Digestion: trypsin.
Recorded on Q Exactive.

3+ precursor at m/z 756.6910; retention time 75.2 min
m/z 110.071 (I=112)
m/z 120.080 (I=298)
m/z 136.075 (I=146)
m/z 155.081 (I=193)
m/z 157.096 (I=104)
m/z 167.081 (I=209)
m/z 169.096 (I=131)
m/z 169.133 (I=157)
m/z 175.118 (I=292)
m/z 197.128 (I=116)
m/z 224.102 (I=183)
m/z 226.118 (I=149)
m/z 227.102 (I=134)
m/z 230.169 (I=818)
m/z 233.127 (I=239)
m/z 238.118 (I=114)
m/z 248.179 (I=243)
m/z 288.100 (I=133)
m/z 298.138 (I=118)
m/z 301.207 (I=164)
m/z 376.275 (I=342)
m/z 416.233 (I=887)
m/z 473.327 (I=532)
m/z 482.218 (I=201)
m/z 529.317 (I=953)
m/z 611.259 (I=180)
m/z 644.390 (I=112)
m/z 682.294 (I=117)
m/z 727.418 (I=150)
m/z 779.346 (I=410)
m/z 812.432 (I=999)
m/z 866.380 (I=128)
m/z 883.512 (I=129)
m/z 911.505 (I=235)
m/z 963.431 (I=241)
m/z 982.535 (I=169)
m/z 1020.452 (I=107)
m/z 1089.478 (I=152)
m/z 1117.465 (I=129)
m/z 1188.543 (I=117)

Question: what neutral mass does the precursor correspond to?
Multiplying (m/z − 1.00728) by 3 gives a neutral mass of 2267.051 Da.

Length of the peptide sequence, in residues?
Residue count: 19.

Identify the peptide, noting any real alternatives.
[TMT6plex]-ADLPEGVAVS[Phospho]GPSPAEFC[Carbamidomethyl]R, 0.99

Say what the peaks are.
m/z 175.118: y1
m/z 482.218: y3
m/z 611.259: y4
m/z 682.294: y5
m/z 779.346: y6
m/z 866.380: y7
m/z 963.431: y8
m/z 1020.452: y9
m/z 301.207: b1
m/z 416.233: b2
m/z 529.317: b3
m/z 812.432: b6
m/z 911.505: b7
m/z 982.535: b8
m/z 1089.478: y10-H3PO4
m/z 1188.543: y11-H3PO4
m/z 155.081: int GP
m/z 157.096: int GV
m/z 169.096: int PA
m/z 227.102: int PE
m/z 298.138: int PAE
m/z 120.080: imm. F
m/z 230.169: whole tag

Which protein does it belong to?
Mitochondrial Rho GTPase 2 (RHOT2, Q8IXI1), residues 526 to 544.

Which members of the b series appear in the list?
b1, b2, b3, b6, b7 and b8.